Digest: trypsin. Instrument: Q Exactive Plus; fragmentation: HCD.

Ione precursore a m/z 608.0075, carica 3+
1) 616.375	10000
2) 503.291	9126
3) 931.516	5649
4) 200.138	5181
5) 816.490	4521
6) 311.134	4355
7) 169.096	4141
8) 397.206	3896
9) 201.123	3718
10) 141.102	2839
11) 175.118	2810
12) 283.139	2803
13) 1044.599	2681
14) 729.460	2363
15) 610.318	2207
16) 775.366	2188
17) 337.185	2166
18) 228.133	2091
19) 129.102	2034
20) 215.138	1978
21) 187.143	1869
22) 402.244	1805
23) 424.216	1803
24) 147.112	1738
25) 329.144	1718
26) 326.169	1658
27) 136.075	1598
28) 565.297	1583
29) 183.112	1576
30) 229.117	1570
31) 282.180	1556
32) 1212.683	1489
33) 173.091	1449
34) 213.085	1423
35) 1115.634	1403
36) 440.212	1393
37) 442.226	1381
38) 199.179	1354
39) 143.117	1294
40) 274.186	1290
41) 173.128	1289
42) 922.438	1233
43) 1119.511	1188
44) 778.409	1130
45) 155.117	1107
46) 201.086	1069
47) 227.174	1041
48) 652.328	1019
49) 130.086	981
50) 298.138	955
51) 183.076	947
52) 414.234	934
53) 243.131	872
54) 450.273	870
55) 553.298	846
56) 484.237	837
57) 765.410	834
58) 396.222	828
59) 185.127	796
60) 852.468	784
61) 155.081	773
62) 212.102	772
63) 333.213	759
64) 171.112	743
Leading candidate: EAGALPAPALDSLITQVR
ID confidence: firm, 99%
Mods: none; Theoretical neutral mass: 1820.9996 Da; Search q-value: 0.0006; Neutral mass: 1821.001 Da; Order taken from the database: E1-A2, G3-A4, P6-A7
Marked peaks:
141.10	internal PA-CO
169.10	internal PA
173.09	a2
173.13	internal SL-CO
175.12	y1
183.08	b2-H2O
183.11	internal SL-H2O
185.13	internal AL
187.14	internal IT-CO
199.18	internal LI-CO
200.14	internal QV-CO
201.09	b2
201.12	internal SL
215.14	internal IT
227.17	internal LI
228.13	internal QV
229.12	internal LD
274.19	y2
282.18	internal ALP
311.13	b4-H2O
329.14	b4
337.19	internal PAPA
397.21	internal PALD
402.24	y3
414.23	a5
424.22	b5-H2O
442.23	b5
484.24	internal PALDS
503.29	y4
565.30	internal PAPALD
610.32	b7
616.38	y5
729.46	y6
778.41	b9
816.49	y7
931.52	y8
1044.60	y9
1115.63	y10
1212.68	y11